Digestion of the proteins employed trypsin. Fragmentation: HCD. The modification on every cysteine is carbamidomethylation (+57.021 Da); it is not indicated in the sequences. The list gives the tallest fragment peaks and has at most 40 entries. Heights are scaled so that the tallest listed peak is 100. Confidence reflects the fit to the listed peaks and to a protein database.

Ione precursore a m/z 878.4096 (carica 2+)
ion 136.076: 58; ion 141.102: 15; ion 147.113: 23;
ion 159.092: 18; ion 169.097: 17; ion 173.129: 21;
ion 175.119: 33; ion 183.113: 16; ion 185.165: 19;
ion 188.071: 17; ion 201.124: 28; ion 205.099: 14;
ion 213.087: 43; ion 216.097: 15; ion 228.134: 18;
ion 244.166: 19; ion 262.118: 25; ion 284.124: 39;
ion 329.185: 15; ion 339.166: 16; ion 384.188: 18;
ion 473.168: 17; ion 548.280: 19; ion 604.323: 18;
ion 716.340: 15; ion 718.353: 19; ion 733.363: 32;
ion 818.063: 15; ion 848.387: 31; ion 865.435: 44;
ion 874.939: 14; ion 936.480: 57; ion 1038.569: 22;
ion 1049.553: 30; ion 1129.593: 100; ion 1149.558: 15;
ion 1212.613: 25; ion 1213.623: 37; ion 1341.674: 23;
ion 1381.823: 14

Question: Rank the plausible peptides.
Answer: APDMEYLAFNMAVQR (probable, 90%)

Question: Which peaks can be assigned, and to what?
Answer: {"immonium Y": 136.076, "y_8": 936.480, "y_7": 865.435, "b_3": 284.124, "y_10 iso1": 1213.623, "y_1": 175.119, "y_9": 1049.553, "y_10": 1212.613, "y_11": 1341.674, "y_5": 604.323, "b_2": 169.097, "PDME internal": 473.168, "a_2": 141.102}

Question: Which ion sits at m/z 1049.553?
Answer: The m/z 1049.553 peak is y_9, meaning the last 9 residues (LAFNMAVQR), charge 1+.

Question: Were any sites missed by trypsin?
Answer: None.

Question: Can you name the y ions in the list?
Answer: y1, y5, y7, y8, y9, y10 and y11.

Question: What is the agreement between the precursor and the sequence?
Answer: m/z calculated: 878.4133. Resulting error: -4.2 ppm.